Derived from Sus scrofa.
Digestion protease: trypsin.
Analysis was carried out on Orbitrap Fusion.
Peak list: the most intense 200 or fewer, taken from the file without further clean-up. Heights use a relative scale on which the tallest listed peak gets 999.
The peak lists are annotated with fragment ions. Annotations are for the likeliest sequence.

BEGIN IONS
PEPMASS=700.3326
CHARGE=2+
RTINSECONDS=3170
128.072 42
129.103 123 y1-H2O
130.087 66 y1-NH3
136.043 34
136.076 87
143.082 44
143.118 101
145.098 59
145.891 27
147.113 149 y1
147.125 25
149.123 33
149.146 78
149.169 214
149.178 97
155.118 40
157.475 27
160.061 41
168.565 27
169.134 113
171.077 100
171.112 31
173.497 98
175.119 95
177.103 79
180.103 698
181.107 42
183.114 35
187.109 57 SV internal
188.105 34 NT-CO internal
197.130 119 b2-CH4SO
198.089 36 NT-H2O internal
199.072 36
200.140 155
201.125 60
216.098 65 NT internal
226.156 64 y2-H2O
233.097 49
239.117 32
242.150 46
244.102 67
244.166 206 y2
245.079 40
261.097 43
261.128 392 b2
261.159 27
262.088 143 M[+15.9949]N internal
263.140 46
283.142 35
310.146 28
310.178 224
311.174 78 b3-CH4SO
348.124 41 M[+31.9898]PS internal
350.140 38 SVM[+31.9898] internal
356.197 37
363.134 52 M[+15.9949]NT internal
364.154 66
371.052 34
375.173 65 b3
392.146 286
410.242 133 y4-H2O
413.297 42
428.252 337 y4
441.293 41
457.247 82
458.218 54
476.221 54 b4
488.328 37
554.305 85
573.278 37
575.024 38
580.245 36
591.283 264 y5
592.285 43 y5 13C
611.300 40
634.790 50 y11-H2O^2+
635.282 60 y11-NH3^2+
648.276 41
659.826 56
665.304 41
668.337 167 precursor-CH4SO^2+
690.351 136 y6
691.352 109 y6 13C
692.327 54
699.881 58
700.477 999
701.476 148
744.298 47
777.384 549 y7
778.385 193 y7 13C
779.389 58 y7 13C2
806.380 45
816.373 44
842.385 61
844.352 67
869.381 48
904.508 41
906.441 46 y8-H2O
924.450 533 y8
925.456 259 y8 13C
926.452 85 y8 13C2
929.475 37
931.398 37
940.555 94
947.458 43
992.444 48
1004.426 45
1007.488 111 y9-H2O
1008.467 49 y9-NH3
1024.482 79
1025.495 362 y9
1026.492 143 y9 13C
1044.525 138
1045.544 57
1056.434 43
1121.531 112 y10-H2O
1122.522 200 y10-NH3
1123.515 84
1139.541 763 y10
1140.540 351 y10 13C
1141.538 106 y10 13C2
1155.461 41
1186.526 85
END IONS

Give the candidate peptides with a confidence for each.
IM[+15.9949]NTFSVM[+31.9898]PSPK (90%)

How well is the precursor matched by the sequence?
The calculated m/z equals 700.3334; accordingly, the error equals -1.2 ppm.

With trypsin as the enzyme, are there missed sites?
The peptide contains none.

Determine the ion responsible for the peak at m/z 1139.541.
At m/z 1139.541: y10, corresponding to the last 10 residues (NTFSVMPSPK), charge 1+.

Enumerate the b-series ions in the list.
b2, b3 and b4.